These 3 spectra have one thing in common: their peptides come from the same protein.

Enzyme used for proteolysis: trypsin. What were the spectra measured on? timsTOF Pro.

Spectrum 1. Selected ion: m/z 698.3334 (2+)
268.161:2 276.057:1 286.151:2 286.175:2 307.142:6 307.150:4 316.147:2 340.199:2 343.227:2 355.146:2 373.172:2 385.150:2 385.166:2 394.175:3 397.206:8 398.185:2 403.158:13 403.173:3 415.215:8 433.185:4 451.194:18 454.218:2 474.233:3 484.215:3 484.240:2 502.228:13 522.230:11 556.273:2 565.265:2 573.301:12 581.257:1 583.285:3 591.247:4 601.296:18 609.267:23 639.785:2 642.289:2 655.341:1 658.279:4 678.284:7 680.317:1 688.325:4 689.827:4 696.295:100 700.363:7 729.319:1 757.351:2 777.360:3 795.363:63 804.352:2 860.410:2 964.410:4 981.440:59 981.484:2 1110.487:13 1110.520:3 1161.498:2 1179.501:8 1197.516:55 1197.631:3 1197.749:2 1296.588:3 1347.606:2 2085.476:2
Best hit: VVSEWVSSAGSC(+57.02)K, confident, 99%
Ions assigned:
268.161 2 ?
276.057 1 ?
286.151 2 int WV
286.175 2 b3
307.142 6 y2
307.150 4 ?
316.147 2 int VSE
340.199 2 ?
343.227 2 ?
355.146 2 ?
373.172 2 ?
385.150 2 int SEW-H2O
385.166 2 ?
394.175 3 y3
397.206 8 b4-H2O
398.185 2 y8++
403.158 13 int SEW
403.173 3 ?
415.215 8 b4
433.185 4 y4-H2O
451.194 18 y4
454.218 2 ?
474.233 3 ?
484.215 3 ?
484.240 2 ?
502.228 13 int VSEW
522.230 11 y5
556.273 2 ?
565.265 2 ?
573.301 12 a5
581.257 1 ?
583.285 3 b5-H2O
591.247 4 y6-H2O
601.296 18 b5
609.267 23 y6
639.785 2 y12-H2O++
642.289 2 ?
655.341 1 ?
658.279 4 ?
678.284 7 y7-H2O
680.317 1 ?
688.325 4 ?
689.827 4 ?
696.295 100 y7
700.363 7 b6
729.319 1 ?
757.351 2 ?
777.360 3 y8-H2O
795.363 63 y8
804.352 2 ?
860.410 2 ?
964.410 4 y9-NH3
981.440 59 y9
981.484 2 ?
1110.487 13 y10
1110.520 3 ?
1161.498 2 ?
1179.501 8 y11-H2O
1197.516 55 y11
1197.631 3 ?
1197.749 2 ?
1296.588 3 y12
1347.606 2 ?
2085.476 2 ?

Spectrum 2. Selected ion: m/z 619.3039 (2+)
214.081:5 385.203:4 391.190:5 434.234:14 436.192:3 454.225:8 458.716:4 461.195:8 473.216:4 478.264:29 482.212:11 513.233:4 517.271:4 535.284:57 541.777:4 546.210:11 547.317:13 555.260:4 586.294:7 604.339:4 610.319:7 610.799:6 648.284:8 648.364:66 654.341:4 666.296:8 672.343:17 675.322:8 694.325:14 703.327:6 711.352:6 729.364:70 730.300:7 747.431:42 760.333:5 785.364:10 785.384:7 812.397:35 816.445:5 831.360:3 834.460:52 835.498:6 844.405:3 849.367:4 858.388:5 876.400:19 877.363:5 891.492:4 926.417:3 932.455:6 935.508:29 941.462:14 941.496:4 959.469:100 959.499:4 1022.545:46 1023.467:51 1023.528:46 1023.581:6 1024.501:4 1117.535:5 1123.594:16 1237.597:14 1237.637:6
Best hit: TIFM(+15.99)GHGPSFK, confident, 99%
Ions assigned:
214.081 5 ?
385.203 4 ?
391.190 5 ?
434.234 14 ?
436.192 3 ?
454.225 8 ?
458.716 4 ?
461.195 8 ?
473.216 4 ?
478.264 29 y4
482.212 11 ?
513.233 4 ?
517.271 4 y5-H2O
535.284 57 y5
541.777 4 ?
546.210 11 ?
547.317 13 ?
555.260 4 ?
586.294 7 ?
604.339 4 ?
610.319 7 ?
610.799 6 ?
648.284 8 ?
648.364 66 ?
654.341 4 ?
666.296 8 ?
672.343 17 y6
675.322 8 ?
694.325 14 ?
703.327 6 ?
711.352 6 y7-H2O
729.364 70 y7
730.300 7 ?
747.431 42 ?
760.333 5 ?
785.364 10 ?
785.384 7 ?
812.397 35 y8-CH4SO
816.445 5 ?
831.360 3 ?
834.460 52 ?
835.498 6 ?
844.405 3 ?
849.367 4 ?
858.388 5 y8-H2O
876.400 19 y8
877.363 5 ?
891.492 4 ?
926.417 3 b9-H2O
932.455 6 ?
935.508 29 ?
941.462 14 ?
941.496 4 ?
959.469 100 y9-CH4SO
959.499 4 ?
1022.545 46 ?
1023.467 51 y9
1023.528 46 ?
1023.581 6 ?
1024.501 4 ?
1117.535 5 ?
1123.594 16 ?
1237.597 14 precursor
1237.637 6 ?
Looks chimeric with: LTSTSVTLTSAR [z=2] - 434.23 -> y4 | 547.32 -> y5 | 648.36 -> y6 | 747.43 -> y7 | 834.46 -> y8 | 935.51 -> y9 | 1022.55 -> y10 | 1123.59 -> y11

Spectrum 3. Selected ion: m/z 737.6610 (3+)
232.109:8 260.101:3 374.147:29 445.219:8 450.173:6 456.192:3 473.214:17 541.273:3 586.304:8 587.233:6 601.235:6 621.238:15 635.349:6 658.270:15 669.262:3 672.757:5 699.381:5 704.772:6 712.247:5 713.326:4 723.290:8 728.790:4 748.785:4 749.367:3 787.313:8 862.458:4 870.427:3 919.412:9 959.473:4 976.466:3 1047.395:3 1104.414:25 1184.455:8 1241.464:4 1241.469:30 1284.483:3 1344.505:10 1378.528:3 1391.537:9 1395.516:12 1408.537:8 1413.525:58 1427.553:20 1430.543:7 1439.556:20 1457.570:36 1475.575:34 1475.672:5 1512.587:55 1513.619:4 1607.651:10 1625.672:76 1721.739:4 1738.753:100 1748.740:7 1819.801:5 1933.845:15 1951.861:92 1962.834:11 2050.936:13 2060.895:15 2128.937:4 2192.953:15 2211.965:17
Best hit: C(+57.02)VNVIIVGDHGMEEAHC(+57.02)DR, confident, 99%
Ions assigned:
232.109 8 a2
260.101 3 b2
374.147 29 b3
445.219 8 a4
450.173 6 y3
456.192 3 b4-NH3
473.214 17 b4
541.273 3 ?
586.304 8 b5
587.233 6 y4
601.235 6 ?
621.238 15 y10++
635.349 6 ?
658.270 15 y5
669.262 3 ?
672.757 5 ?
699.381 5 b6
704.772 6 ?
712.247 5 ?
713.326 4 ?
723.290 8 ?
728.790 4 ?
748.785 4 ?
749.367 3 ?
787.313 8 y6
862.458 4 ?
870.427 3 ?
919.412 9 y16++
959.473 4 ?
976.466 3 ?
1047.395 3 y8
1104.414 25 y9
1184.455 8 ?
1241.464 4 ?
1241.469 30 y10
1284.483 3 ?
1344.505 10 ?
1378.528 3 ?
1391.537 9 ?
1395.516 12 y12-H2O
1408.537 8 ?
1413.525 58 y12
1427.553 20 ?
1430.543 7 ?
1439.556 20 ?
1457.570 36 ?
1475.575 34 ?
1475.672 5 ?
1512.587 55 y13
1513.619 4 ?
1607.651 10 y14-H2O
1625.672 76 y14
1721.739 4 y15-NH3
1738.753 100 y15
1748.740 7 ?
1819.801 5 y16-H2O
1933.845 15 y17-H2O
1951.861 92 y17
1962.834 11 ?
2050.936 13 y18
2060.895 15 ?
2128.937 4 ?
2192.953 15 ?
2211.965 17 ?

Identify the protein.
Ectonucleotide pyrophosphatase/phosphodiesterase 2 (LOC116055694, A0A8C9XMB3, Sander lucioperca).

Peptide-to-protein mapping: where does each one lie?
VVSEWVSSAGSCK (42-54), CVNVIIVGDHGMEEAHCDR (345-363), TIFMGHGPSFK (477-487).

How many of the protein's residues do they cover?
43 of 855 residues (5%).